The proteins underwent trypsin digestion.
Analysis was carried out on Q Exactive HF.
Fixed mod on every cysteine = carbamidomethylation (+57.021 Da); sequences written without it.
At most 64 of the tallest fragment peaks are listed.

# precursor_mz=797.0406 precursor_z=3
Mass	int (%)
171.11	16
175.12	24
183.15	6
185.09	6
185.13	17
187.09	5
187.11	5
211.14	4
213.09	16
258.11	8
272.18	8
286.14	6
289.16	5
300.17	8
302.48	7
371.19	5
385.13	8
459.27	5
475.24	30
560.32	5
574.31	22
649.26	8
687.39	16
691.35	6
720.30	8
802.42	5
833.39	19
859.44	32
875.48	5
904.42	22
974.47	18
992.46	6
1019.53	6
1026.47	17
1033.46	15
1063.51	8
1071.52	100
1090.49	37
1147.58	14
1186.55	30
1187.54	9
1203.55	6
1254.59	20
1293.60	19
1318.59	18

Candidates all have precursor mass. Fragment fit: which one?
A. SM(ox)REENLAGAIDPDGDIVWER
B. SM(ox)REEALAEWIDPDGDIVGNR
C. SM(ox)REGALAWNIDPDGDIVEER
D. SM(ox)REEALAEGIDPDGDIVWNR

Which one? D, SM(ox)REEALAEGIDPDGDIVWNR.

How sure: 99%
Labelled peaks: y1 at 175.12, y2 at 289.16, y3 at 475.24, y4 at 574.31, y5 at 687.39, y6 at 802.42, y7 at 859.44, y8 at 974.47, y9 at 1071.52, y10 at 1186.55, b5 at 649.26, b6 at 720.30, b7 at 833.39, b8 at 904.42, b9 at 1033.46, b10 at 1090.49, b11 at 1203.55, b12 at 1318.59, b3-H2O²⁺ at 187.09, b12-CH4SO at 1254.59, int(GI) at 171.11, int(DP-CO) at 185.09, int(AL) at 185.13, int(DP) at 213.09, int(AEG) at 258.11, int(GID) at 286.14, int(LAEG) at 371.19, int(DPDG) at 385.13